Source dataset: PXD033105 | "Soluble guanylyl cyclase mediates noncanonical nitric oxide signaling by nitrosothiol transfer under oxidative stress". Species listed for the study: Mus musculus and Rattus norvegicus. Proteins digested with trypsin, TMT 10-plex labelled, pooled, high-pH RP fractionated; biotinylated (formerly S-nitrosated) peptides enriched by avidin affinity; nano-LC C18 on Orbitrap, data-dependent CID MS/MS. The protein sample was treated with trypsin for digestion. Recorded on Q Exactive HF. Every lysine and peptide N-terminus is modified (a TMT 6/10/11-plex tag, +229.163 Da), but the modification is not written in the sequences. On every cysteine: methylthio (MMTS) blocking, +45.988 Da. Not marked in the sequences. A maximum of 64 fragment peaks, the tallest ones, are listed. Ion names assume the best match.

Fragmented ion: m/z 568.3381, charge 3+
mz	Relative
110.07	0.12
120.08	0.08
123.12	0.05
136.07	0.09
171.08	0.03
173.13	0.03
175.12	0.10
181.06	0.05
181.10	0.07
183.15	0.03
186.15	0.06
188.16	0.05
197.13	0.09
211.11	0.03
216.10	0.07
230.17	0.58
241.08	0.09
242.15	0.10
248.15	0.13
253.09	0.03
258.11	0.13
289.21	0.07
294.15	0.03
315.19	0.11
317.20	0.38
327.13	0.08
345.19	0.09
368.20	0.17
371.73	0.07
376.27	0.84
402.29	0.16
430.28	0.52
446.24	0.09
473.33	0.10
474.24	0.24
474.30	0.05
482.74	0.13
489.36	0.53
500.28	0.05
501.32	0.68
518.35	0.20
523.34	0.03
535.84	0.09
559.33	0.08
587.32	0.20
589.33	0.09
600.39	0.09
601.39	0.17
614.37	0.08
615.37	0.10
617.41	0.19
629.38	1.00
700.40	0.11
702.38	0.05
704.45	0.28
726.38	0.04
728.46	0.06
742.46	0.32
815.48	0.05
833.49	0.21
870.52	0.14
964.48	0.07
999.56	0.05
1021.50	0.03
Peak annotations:
376.27  y1
489.36  y2
617.41  y3
704.45  y4
833.49  y5
317.20  b1
430.28  b2
501.32  b3
629.38  b4
742.46  b5
870.52  b6
999.56  b7
600.39  y3-NH3
815.48  y5-H2O
289.21  a1
402.29  a2
473.33  a3
601.39  a4
216.10  int. SQ
242.15  int. QL
258.11  int. QE
230.17  intact tag
Top candidate: SLAQLQESQLK
Confidence: firm, 99%
Chemical formula: C69[13C]8H133N17[15N]2O23; Share of listed intensity explained: 66%; Precursor neutral mass: 1701.992 Da; Order not shown by the fragments: none